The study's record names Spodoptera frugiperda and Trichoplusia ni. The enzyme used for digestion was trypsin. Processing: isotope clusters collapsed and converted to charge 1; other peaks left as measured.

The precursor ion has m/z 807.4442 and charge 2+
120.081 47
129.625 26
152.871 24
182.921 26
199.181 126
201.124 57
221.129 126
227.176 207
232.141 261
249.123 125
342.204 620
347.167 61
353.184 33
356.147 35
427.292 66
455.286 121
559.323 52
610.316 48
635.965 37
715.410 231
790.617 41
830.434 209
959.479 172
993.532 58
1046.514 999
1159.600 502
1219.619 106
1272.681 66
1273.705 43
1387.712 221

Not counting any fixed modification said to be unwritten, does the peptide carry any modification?
Nope.

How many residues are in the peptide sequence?
Its length is 15 residues.

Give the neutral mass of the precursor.
A neutral mass of 1612.874 Da follows from (m/z − 1.00728) × 2.

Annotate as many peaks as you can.
1046.514 y10; 342.204 b3; 1159.600 y11; 232.141 y2; 715.410 y7; 1387.712 y13; 830.434 y8; 227.176 b2; 959.479 y9; 199.181 a2; 455.286 b4; 427.292 a4; 1272.681 y12; 347.167 y3; 201.124 int(LS); 559.323 y5

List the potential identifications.
LLDLLSEDGVLVDGR
Match confidence: 0.99

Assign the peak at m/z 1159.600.
Assignment for m/z 1159.600: y11, i.e. the last 11 residues (LSEDGVLVDGR), charge 1+.

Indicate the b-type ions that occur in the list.
b2, b3 and b4.

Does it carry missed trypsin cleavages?
No.